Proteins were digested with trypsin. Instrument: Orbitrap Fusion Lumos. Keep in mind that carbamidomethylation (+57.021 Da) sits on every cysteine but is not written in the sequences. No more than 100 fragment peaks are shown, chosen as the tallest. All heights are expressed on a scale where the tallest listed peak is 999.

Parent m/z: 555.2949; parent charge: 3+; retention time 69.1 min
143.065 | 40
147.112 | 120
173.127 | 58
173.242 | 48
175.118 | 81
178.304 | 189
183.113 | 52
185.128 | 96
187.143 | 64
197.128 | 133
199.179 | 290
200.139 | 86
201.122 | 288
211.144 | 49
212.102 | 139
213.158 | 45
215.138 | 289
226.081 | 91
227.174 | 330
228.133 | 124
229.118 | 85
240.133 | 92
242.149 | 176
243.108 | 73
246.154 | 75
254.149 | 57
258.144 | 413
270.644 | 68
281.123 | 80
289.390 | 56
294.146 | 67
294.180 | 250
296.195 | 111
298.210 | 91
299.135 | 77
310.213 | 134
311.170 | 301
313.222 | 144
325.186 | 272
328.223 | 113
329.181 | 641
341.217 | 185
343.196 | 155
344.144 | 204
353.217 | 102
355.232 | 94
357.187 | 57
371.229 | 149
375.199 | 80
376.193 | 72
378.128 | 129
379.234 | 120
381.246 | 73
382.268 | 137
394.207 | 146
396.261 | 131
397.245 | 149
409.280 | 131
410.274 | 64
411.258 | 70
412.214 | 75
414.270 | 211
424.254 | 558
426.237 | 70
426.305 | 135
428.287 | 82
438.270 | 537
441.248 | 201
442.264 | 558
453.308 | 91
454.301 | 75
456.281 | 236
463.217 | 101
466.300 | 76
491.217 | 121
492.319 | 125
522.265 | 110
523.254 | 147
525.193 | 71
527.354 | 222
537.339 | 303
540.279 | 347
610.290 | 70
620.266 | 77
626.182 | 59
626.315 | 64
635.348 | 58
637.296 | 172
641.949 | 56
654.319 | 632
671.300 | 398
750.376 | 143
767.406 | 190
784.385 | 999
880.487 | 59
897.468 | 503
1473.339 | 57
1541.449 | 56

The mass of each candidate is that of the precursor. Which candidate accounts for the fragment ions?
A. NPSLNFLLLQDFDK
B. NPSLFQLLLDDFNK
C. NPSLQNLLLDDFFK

C
b and y ion matches: 4 for A, 5 for B and 13 for C.

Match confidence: 99%
Ions assigned: 784.385 is y6; 329.181 is int(SLQ); 654.319 is b6; 897.468 is y7; 671.300 is y5; 540.279 is b5; 311.170 is int(SLQ-H2O); 294.180 is y2; 344.144 is int(LDD); 441.248 is y3; 767.406 is b7; 341.217 is int(NLL); 637.296 is b6-NH3; 523.254 is b5-NH3; 394.207 is b4-H2O; 750.376 is b7-NH3; 212.102 is b2; 378.128 is int(DDF); 147.112 is y1; 522.265 is b5-H2O; 281.123 is b3-H2O; 299.135 is b3; 454.301 is int(NLLL); 412.214 is b4; 525.193 is int(DDFF); 426.237 is int(PSLQ); 880.487 is b8